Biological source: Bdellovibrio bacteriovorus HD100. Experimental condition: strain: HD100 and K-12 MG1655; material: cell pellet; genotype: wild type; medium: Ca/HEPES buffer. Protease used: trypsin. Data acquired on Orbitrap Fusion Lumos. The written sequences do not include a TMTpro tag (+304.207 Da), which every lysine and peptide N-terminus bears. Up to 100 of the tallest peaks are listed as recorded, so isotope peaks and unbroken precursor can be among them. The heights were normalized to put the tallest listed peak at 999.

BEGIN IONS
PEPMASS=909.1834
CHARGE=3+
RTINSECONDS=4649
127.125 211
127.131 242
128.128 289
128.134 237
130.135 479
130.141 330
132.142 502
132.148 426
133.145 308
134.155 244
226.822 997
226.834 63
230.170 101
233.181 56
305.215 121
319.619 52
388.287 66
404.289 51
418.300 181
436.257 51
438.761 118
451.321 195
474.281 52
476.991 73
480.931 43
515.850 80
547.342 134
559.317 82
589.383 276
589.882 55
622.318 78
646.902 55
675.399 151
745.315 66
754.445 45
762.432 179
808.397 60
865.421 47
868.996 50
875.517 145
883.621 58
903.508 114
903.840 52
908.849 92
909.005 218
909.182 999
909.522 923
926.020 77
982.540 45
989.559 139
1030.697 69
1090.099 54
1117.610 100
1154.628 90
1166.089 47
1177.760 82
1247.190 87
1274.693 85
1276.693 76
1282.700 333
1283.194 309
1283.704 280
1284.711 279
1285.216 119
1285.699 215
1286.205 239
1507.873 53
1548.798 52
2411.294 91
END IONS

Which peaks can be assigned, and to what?
451.32: y1, 883.62: y2, 1030.70: y3, 515.85: y3++, 1177.76: y4, 589.38: y4++, 646.90: y5++, 1507.87: y7, 754.45: y7++, 869.00: y9++, 926.02: y10++, 1090.10: y13++, 1154.63: y14++, 418.30: b1, 547.34: b2, 675.40: b3, 762.43: b4, 875.52: b5, 989.56: b6, 1117.61: b7, 1548.80: b11, 903.51: parent-NH3+++, 909.18: parent+++, 305.22: intact tag, 127.13: reporter, 127.13: reporter, 128.13: reporter, 128.13: reporter, 130.14: reporter, 130.14: reporter, 132.14: reporter, 132.15: reporter, 133.15: reporter, 134.16: reporter, 589.88: y4++ isotope, 903.84: parent-NH3+++ isotope, 909.52: parent+++ isotope

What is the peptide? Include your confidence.
LEQSLNQTSQDFFKK, 0.99

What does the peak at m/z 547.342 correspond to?
Peak m/z 547.342 -> b2: the first 2 residues (LE), charge 1+.

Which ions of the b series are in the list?
b1, b2, b3, b4, b5, b6, b7 and b11.